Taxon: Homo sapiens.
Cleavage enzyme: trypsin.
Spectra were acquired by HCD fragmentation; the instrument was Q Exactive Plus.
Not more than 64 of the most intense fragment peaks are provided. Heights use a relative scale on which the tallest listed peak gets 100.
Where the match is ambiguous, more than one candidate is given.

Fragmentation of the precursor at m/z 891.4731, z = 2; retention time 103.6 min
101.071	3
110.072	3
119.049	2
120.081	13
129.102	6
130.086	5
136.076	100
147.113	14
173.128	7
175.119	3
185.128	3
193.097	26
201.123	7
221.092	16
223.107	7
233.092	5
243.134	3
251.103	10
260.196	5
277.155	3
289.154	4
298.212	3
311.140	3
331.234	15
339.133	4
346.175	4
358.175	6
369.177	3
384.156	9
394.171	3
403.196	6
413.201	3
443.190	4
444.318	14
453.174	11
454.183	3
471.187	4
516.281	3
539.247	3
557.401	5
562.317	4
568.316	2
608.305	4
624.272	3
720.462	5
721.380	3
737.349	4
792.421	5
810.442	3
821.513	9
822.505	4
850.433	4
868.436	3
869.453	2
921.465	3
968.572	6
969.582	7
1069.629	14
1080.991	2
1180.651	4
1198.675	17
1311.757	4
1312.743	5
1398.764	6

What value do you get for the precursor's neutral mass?
That works out to 1780.932 Da: (m/z − 1.00728) × 2.

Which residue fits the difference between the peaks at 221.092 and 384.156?
Measured gap 163.064 versus residue mass 163.063: a match to tyrosine (Y).

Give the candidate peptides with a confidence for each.
GYYSLETFTYLLALK
Est. probability: 0.99

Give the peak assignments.
Imm-F 120.081; y1-H2O 129.102; y1-NH3 130.086; Imm-Y 136.076; y1 147.113; internal-SL-CO 173.128; internal-LA 185.128; a2 193.097; internal-SL 201.123; b2 221.092; internal-YS-CO 223.107; internal-YS-H2O 233.092; internal-LE 243.134; internal-YS 251.103; y2 260.196; internal-YL 277.155; internal-LLA 298.212; y3 331.234; b3 384.156; a4 443.190; y4 444.318; b4-H2O 453.174; b4 471.187; y5 557.401; y6 720.462; y7 821.513; y8 968.572; y8 iso1 969.582; y9 1069.629; y10-H2O 1180.651; y10 1198.675; y11 1311.757

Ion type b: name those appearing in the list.
b2, b3 and b4.

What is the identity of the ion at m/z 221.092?
At m/z 221.092 the ion is b2, which denotes the first 2 residues (GY), charge 1+.

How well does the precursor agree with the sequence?
The m/z calculates to 891.4716, so the error is +1.6 ppm.

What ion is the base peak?
Ion: Imm-Y. m/z: 136.076. Corresponds to the immonium ion of tyrosine.